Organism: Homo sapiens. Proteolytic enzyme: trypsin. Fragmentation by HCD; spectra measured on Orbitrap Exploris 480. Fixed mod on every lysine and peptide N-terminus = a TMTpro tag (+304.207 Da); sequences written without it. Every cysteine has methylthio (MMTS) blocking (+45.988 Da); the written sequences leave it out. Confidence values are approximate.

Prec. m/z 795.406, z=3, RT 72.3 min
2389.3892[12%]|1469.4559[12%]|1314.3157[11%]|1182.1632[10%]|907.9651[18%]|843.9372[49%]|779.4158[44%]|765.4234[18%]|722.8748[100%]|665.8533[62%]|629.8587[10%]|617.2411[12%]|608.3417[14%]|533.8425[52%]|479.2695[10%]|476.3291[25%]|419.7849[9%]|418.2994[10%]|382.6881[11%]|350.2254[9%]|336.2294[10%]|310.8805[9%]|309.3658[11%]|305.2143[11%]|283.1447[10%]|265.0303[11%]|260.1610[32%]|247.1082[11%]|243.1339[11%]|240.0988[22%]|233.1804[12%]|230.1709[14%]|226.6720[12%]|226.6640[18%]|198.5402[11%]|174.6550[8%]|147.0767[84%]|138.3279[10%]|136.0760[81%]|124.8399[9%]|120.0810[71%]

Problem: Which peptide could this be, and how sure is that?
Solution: TKIDCDNLEQYFIQ, probability 0.99

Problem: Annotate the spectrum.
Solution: 147.0767: y1 | 260.1610: y2 | 419.7849: b2 2+ | 476.3291: b3 2+ | 533.8425: b4 2+ | 608.3417: b5 2+ | 665.8533: b6 2+ | 722.8748: b7 2+ | 779.4158: b8 2+ | 843.9372: b9 2+ | 907.9651: b10 2+ | 243.1339: y2-NH3 | 265.0303: DC internal | 120.0810: immonium F | 136.0760: immonium Y | 305.2143: whole tag

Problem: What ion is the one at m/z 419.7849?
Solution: m/z 419.7849 is assigned as b2 2+, that is, the first 2 residues (TK), charge 2+.

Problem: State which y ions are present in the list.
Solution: y1 and y2.

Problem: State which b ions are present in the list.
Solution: b2, b3, b4, b5, b6, b7, b8, b9 and b10.